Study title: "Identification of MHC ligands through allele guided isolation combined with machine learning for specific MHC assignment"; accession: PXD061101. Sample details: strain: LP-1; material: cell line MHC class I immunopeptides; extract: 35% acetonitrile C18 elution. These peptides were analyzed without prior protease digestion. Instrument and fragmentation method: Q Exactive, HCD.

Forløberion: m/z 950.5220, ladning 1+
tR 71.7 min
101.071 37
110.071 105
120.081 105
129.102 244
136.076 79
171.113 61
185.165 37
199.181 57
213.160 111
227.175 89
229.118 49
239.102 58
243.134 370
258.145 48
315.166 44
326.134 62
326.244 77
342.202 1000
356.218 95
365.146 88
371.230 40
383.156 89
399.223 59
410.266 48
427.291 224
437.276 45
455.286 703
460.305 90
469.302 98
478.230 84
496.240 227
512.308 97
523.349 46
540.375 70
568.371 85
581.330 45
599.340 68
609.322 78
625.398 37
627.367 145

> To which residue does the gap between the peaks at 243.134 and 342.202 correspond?
The gap comes to 99.068. The residue that fits is valine (V), residue mass 99.068.

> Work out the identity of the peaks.
239.102: y2 | 326.134: y3 | 383.156: y4 | 496.240: y5 | 609.322: y6 | 243.134: b2 | 342.202: b3 | 455.286: b4 | 568.371: b5 | 365.146: y4-H2O | 478.230: y5-H2O | 437.276: b4-H2O | 427.291: a4 | 540.375: a5 | 171.113: internal-IG | 185.165: internal-VL-CO | 199.181: internal-LI-CO | 213.160: internal-VL | 227.175: internal-LI | 229.118: internal-EV | 258.145: internal-IGS | 315.166: internal-IGSG | 326.244: internal-VLI | 371.230: internal-LIGS | 136.076: immonium Y

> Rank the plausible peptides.
LEVLIGSGY (0.99)

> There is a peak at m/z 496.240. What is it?
The peak at m/z 496.240 is the ion y5, which here means the last 5 residues (IGSGY), charge 1+.

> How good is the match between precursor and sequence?
The theoretical m/z is 950.5193, which gives an error of +2.8 ppm.

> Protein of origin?
SRSF protein kinase 1 (SRPK1, Q96SB4), residues 520 to 528.